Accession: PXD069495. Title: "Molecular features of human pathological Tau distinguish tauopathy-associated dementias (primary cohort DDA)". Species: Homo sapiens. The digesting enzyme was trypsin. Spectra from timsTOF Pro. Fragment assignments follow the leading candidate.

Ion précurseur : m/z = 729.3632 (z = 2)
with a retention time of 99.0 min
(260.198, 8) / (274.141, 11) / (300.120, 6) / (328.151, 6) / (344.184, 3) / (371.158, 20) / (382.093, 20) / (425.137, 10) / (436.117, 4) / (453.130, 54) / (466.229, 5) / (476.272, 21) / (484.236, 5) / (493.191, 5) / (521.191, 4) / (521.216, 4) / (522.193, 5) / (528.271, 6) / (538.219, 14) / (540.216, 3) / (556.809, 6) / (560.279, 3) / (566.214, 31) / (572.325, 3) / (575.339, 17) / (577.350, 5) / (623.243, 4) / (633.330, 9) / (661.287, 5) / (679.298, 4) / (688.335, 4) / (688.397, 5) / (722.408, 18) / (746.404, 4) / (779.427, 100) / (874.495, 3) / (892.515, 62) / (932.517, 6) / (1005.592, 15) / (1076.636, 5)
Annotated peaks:
mz,ion
779.427,y(7)
892.515,y(8)
453.130,b(4)
566.214,b(5)
476.272,y(4)
382.093,b(3)
722.408,y(6)
575.339,y(5)
1005.592,y(9)
538.219,a(5)
425.137,a(4)
260.198,y(2)
1076.636,y(10)
661.287,b(6)-H2O
679.298,b(6)
Rank 1: TEC[Trioxidation]ALLGFVTDLK
Conf.: 0.85
Modified residues: trioxidation on C3
Calculated monoisotopic mass: 1456.7119 Da
Source protein: Plasma membrane calcium-transporting ATPase 4 (ATP2B4, P23634)
Location: 535-547
Protein's organism: Homo sapiens